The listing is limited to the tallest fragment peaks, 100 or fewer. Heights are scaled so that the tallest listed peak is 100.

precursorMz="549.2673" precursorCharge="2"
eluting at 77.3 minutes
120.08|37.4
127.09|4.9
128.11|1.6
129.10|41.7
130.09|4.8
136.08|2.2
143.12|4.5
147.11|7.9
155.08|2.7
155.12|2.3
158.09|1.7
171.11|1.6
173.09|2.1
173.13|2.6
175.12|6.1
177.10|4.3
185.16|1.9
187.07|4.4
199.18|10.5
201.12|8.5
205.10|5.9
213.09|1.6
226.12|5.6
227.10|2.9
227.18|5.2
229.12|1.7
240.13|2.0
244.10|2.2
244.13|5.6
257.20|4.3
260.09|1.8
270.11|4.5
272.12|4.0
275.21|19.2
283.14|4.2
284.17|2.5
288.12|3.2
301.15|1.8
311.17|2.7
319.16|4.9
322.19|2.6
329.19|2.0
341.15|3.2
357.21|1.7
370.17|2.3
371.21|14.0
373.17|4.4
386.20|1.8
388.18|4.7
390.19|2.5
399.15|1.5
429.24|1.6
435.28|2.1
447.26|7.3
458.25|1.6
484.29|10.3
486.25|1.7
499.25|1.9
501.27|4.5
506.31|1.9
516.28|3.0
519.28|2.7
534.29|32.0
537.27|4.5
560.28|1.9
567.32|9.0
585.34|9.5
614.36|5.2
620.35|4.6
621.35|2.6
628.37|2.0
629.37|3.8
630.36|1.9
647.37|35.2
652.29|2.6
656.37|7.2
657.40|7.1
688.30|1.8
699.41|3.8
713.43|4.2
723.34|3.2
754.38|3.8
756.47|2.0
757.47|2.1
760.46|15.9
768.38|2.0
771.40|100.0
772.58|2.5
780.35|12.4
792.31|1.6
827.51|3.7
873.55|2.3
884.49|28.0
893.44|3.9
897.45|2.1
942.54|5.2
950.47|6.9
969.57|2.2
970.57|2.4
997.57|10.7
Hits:
  FGLGADFAGDK (prob. 0.99)
PTMs: none
Molecular formula: C50H72N12O16
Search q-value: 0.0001
Taxon: Bombyx mori
Observed mass: 1096.520 Da
Assigned peaks: 147.11 y1 +K | 319.16 y3 +GD | 390.19 y4 +A | 537.27 y5 +F | 652.29 y6 +D | 723.34 y7 +A | 780.35 y8 +G | 893.44 y9 +L | 950.47 y10 +G | 205.10 b2 +FG | 129.10 y1-H2O | 130.09 y1-NH3 | 244.13 y2-H2O | 301.15 y3-H2O | 373.17 y4-NH3 | 177.10 a2 | 120.08 immonium F
Apparently also in the isolation window: RVDITADIILSGDKK (3+), giving 275.21 y2 | 371.21 b3 | 447.26 y4 | 484.29 b4 | 534.29 y5 | 585.34 b5 | 647.37 y6 | 656.37 b6 | 760.46 y7 | 771.40 b7 | 873.55 y8 | 884.49 b8 | 997.57 b9

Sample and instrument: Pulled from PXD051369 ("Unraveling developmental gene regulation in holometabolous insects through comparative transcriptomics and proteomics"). The specimen is from Bombyx mori. Sample details: material: whole animal; time: egg, freshly laid (white); stage: egg. The proteins underwent trypsin digestion. Peptides were fragmented with HCD and the spectra were recorded on Orbitrap Exploris 480.